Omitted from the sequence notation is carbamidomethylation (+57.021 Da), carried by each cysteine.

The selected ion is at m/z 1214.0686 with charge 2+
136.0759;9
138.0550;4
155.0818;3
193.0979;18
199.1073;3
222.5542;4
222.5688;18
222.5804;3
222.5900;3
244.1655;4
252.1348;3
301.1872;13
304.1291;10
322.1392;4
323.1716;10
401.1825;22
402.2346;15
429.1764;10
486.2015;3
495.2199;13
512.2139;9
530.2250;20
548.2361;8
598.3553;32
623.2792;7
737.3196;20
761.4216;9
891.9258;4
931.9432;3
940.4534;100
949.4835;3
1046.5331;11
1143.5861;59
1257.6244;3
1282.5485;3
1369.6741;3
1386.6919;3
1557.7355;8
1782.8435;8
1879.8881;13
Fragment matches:
m/z 940.45: y19++
m/z 1143.59: y11
m/z 598.36: y6
m/z 530.23: b5-H2O
m/z 402.23: y4
m/z 301.19: y3
m/z 1879.89: y19
m/z 1046.53: y10
m/z 429.18: b4-H2O
m/z 304.13: int GYT-H2O
m/z 323.17: int PPGA
m/z 761.42: y7
m/z 136.08: imm Y
m/z 548.24: b5
m/z 1782.84: y18
m/z 1557.74: y15
m/z 891.93: y18++
m/z 244.17: y2
m/z 322.14: int GYT
m/z 252.13: int PPG
m/z 931.94: y19-NH3++
m/z 199.11: a2
m/z 1257.62: y12
m/z 949.48: y9
m/z 155.08: int PG
Hits: {"EPGYTPPGAGNQ(deam)NPPGMYPVTGPK": "60%", "EPGYTPPGAGN(deam)QNPPGMYPVTGPK": "30%", "EPGYTPPGAGNQN(deam)PPGMYPVTGPK": "10%"}
Localization is not certain.
Source protein: Lipoma-preferred partner (LPP, Q93052) | Species: Homo sapiens | Observed mass: 2426.123 Da

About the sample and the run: Material from Homo sapiens was analysed. Sample details: material: bladder tissue; method: LC-MS/MS, Q Exactive HF. Proteolysis was carried out with trypsin. Fragmentation technique: HCD.